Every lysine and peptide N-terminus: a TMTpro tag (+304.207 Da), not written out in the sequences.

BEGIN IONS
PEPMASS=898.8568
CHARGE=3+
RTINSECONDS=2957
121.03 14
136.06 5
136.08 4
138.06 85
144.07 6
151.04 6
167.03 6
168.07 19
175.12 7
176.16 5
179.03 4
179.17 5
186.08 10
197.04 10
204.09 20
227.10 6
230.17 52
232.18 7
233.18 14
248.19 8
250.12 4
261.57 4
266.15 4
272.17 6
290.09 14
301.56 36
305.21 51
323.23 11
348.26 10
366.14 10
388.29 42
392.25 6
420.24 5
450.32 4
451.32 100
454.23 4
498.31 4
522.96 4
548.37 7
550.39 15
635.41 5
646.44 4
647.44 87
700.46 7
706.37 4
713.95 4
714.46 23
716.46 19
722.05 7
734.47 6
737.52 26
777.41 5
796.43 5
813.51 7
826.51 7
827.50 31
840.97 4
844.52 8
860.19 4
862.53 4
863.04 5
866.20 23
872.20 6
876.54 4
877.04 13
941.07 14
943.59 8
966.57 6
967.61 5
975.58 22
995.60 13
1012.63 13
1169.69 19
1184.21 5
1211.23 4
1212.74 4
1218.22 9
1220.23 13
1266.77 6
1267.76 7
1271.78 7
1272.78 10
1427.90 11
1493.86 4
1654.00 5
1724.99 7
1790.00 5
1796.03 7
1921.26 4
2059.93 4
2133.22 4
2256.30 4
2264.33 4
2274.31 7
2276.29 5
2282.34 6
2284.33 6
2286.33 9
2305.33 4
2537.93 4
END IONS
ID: KEEKPEVQS[+79.9663]PVK (99%)
Elemental formula: C93[13C]28H205N20[15N]8O36P
Theoretical neutral mass: 2693.5511 Da
Error: -0.9 ppm
Bonds covered: 9 of 11
Source protein: (E3-independent) E2 ubiquitin-conjugating enzyme UBE2O (Ube2o, Q6ZPJ3)
Position in protein: 885-896
Protein's organism: Mus musculus
Measured neutral mass: 2693.549 Da
Stretches of unproven order: P5-E6
Identified fragments: y1+ (451.32) | y2+ (550.39) | y3+ (647.44) | b1+ (737.52) | b3+ (995.60) | b3++ (498.31) | b4+ (1427.90) | b4++ (714.46) | b6+ (1654.00) | b6++ (827.50) | b7++ (877.04) | b8++ (941.07) | y4-H3PO4+ (716.46) | y4-H2O+ (796.43) | y5-H3PO4+ (844.52) | y6-H3PO4+ (943.59) | y8-H3PO4+ (1169.69) | b9-H3PO4++ (975.58) | a3+ (967.61) | p-H3PO4+++ (866.20) | internal PEVQ (454.23) | intact tag (305.21)

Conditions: The sample material stems from Mus musculus. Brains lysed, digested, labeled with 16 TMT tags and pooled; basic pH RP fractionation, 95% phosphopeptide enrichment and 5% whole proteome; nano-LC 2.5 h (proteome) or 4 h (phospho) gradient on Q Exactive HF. Sample conditions: material: brain. Proteins were cut into peptides with trypsin. Fragmentation: HCD; instrument: Q Exactive HF.